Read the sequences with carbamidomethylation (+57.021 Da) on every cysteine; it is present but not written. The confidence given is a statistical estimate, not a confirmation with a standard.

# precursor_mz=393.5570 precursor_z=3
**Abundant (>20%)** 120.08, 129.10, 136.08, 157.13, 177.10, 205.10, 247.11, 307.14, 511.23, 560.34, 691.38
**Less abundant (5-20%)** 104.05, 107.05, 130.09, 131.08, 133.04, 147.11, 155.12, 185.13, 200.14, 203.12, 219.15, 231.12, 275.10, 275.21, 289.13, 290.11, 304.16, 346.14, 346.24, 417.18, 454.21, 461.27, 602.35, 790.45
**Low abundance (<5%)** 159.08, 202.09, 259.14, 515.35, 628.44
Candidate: AIGFVMVDAKK, almost certain
PTMs: none | Error: -3.2 ppm | Bonds covered: 8 of 10 | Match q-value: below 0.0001 | Source protein: Calsequestrin-2 (CASQ2, O14958) | Protein's organism: Homo sapiens | Observed mass: 1177.649 Da | Order not fixed by the main ion series: A1-I2, G3-F4
Ion assignments: Imm-M at 104.05 | Imm-F at 120.08 | y1-H2O at 129.10 | y1-NH3 at 130.09 | y1 at 147.11 | a2 at 157.13 | int(GF-CO) at 177.10 | b2 at 185.13 | int(AK) at 200.14 | int(VM-CO) at 203.12 | int(GF) at 205.10 | int(VM) at 231.12 | y2 at 275.21 | int(GFV) at 304.16 | int(MVD) at 346.14 | y3 at 346.24 | int(MVDA) at 417.18 | y4 at 461.27 | y5 at 560.34 | y6 at 691.38 | y7 at 790.45

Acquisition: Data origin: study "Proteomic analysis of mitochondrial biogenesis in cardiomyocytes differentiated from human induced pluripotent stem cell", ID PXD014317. Species listed for the study: Homo sapiens and Mus musculus. Conditions of this sample: material: iPSC-derived cardiomyocytes; time: day 105 of differentiation; extract: mitochondria-enriched protein extract. The digesting enzyme was trypsin. Instrument for these spectra: Q Exactive.